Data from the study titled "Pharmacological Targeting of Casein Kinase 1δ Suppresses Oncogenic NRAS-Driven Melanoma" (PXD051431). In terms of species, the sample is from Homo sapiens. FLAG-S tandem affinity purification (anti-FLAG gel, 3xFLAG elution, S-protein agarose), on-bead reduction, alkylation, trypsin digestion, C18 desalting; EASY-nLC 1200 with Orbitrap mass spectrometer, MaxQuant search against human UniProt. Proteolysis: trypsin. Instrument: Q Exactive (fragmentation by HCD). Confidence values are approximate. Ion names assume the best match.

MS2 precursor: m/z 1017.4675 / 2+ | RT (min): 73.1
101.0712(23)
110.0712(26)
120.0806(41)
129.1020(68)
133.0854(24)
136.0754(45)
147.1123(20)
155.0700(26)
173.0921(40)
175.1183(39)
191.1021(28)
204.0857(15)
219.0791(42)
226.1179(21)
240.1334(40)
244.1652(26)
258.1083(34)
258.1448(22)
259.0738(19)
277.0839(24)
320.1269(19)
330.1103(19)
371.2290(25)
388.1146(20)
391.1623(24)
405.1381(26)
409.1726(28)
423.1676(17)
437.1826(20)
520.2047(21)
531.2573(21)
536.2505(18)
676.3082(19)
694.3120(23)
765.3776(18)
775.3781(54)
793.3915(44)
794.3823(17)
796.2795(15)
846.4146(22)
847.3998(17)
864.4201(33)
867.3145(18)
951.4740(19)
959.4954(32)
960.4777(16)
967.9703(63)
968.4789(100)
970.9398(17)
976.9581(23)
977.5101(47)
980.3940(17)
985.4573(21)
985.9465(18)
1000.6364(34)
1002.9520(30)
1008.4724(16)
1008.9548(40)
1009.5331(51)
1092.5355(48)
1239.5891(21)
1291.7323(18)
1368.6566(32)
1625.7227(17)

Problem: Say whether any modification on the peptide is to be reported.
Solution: Yes, it carries carbamidomethylation on C4 and oxidation on M14.

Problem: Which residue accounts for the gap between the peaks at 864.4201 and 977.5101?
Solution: Observed 113.0900, residue mass 113.0841, matched to leucine or isoleucine (L/I).

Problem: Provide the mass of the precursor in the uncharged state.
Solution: It comes to 2032.920 Da, via (m/z − 1.00728) × 2.

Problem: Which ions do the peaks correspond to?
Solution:
- y2, 191.10
- y4, 409.17
- b2, 258.14
- b3, 371.23
- b4, 531.26
- b5, 694.31
- b6, 793.39
- b7, 864.42
- b8, 977.51
- b9, 1092.54
- b10, 1239.59
- b11, 1368.66
- b13, 1625.72
- y2-H2O, 173.09
- y4-H2O, 391.16
- y5-H2O, 520.20
- b2-H2O, 240.13
- b5-H2O, 676.31
- b6-H2O, 775.38
- b7-H2O, 846.41
- b7-NH3, 847.40
- b8-H2O, 959.50
- b8-NH3, 960.48
- parent-CH4SO++, 985.46
- parent-H2O++, 1008.47
- parent-NH3++, 1008.95
- internal-M(ox)A, 219.08
- internal-EQ, 258.11
- internal-EM(ox)-H2O, 259.07
- internal-EM(ox), 277.08
- internal-M(ox)AT, 320.13
- internal-C(cam)YV, 423.17
- internal-LC(cam)Y, 437.18
- internal-LC(cam)YV, 536.25
- immonium Q, 101.07
- immonium F, 120.08
- immonium Y, 136.08

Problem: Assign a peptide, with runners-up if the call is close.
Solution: EKLC(cam)YVALDFEQEM(ox)ATA, probability 99%

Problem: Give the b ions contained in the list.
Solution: b2, b3, b4, b5, b6, b7, b8, b9, b10, b11 and b13.